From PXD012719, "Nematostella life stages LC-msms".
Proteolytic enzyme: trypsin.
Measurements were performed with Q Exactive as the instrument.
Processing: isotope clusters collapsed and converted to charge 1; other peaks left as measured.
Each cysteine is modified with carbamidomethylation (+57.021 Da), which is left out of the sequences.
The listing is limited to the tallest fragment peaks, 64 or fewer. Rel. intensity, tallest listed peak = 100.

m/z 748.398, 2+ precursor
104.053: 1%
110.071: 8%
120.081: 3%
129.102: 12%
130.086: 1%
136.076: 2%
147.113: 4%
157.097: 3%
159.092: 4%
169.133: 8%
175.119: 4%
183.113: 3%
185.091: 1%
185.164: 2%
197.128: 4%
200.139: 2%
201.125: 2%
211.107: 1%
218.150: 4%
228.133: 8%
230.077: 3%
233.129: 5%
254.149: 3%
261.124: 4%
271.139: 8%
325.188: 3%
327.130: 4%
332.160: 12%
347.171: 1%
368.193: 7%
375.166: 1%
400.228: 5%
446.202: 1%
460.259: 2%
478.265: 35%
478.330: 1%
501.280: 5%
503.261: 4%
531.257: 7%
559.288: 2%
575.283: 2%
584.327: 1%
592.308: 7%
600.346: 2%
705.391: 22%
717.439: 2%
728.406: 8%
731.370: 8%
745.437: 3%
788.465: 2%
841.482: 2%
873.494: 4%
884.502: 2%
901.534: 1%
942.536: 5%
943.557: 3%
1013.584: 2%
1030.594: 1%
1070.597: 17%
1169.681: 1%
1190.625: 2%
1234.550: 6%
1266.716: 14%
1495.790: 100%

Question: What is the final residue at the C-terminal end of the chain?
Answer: Arginine (R).

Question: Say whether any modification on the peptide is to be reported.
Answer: Negative.

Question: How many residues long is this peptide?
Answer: A total of 14 residues.

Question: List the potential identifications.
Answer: {"NDPVGATIQVTPQR": "99%"}

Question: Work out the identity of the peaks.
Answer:
- y1, 175.119
- b2, 230.077
- b3, 327.130
- y3, 400.228
- y4, 501.280
- y5, 600.346
- y6, 728.406
- y7, 841.482
- y8, 942.536
- y9, 1013.584
- y10, 1070.597
- y12, 1266.716
- prec, 1495.790

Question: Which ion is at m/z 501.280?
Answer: m/z 501.280 represents y4, namely the last 4 residues (TPQR), charge 1+.

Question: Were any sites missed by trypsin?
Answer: No missed sites.

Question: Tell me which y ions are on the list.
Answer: y1, y3, y4, y5, y6, y7, y8, y9, y10 and y12.